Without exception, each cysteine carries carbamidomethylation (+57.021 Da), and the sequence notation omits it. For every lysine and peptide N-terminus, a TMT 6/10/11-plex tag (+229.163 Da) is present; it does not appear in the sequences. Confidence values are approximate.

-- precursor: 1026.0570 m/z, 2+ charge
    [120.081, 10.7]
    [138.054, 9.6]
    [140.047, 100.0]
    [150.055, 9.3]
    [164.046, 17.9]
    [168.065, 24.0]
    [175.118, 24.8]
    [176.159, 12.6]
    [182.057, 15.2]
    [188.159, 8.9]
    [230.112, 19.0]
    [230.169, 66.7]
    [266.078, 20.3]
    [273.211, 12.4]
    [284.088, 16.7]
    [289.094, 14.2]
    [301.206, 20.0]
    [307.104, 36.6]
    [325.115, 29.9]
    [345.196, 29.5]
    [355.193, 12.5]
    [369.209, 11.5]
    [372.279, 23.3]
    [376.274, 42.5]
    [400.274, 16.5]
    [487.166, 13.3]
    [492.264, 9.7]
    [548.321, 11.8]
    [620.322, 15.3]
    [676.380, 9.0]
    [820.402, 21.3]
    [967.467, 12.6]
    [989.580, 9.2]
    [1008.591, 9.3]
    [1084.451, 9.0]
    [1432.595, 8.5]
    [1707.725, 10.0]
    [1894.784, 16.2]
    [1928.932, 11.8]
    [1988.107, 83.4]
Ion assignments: 376.274 [y1], 548.321 [y3], 676.380 [y4], 989.580 [y7], 301.206 [b1], 400.274 [b2], 273.211 [a1], 372.279 [a2], 230.169 [whole tag]
Suggested sequence: AVM(ox)ASELDTIVQGDK
Est. probability: 90%
PTMs: oxidation on M3
Molecular formula: C82[13C]8H153N19[15N]2O30S
Mass error: -1.3 ppm
Backbone bonds with an ion: 6 of 14
Source protein: Actin interacting protein 3-like C-terminal domain-containing protein (NEMVEDRAFT_v1g240865, A7RUX7)
Species: Nematostella vectensis

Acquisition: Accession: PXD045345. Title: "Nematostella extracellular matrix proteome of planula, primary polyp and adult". organism=Nematostella vectensis. For digestion, trypsin was used. Recorded on Q Exactive.